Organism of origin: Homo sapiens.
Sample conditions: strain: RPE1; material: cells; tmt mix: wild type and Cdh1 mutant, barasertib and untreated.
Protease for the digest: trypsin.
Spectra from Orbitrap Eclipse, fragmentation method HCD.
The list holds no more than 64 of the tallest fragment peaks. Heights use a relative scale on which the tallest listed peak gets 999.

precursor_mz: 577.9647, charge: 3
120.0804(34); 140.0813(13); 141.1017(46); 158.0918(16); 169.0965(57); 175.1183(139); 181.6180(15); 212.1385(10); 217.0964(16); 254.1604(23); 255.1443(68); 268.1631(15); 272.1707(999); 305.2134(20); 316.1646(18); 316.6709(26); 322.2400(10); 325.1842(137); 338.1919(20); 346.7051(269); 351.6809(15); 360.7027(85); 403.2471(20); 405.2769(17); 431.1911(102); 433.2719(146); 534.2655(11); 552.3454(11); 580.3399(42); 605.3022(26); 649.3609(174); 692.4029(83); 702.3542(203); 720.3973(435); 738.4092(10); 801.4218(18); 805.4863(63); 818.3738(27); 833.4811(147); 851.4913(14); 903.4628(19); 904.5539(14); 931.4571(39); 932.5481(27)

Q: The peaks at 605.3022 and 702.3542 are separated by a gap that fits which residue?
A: With a residue mass of 97.0528, proline (P) matches the gap of 97.0520.

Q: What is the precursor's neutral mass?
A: The value is 1730.872 Da, the product of (m/z − 1.00728) and 3.

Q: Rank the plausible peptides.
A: [TMTpro]-QFS[Phospho]ALVPAFDPR
Probability: 99%

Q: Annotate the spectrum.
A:
120.0804	imm F
141.1017	internal PA-CO
158.0918	y1-NH3
169.0965	internal PA
175.1183	y1
254.1604	y2-H2O
255.1443	y2-NH3
268.1631	internal VPA
272.1707	y2
305.2134	tag ion
316.1646	internal PAF
351.6809	y6 2+
405.2769	a1
431.1911	internal PAFD
433.2719	b1
534.2655	y4
552.3454	a2
580.3399	b2
605.3022	y5
649.3609	b3-H3PO4
702.3542	y6
720.3973	b4-H3PO4
801.4218	y7
818.3738	b4
833.4811	b5-H3PO4
903.4628	a5
931.4571	b5
932.5481	b6-H3PO4

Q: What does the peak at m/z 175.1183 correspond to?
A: The ion at m/z 175.1183 is y1, corresponding to the last residue (R), charge 1+.

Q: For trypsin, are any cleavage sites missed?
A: Zero.

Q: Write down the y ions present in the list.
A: y1, y2, y4, y5, y6 and y7.

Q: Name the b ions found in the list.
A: b1, b2, b4 and b5.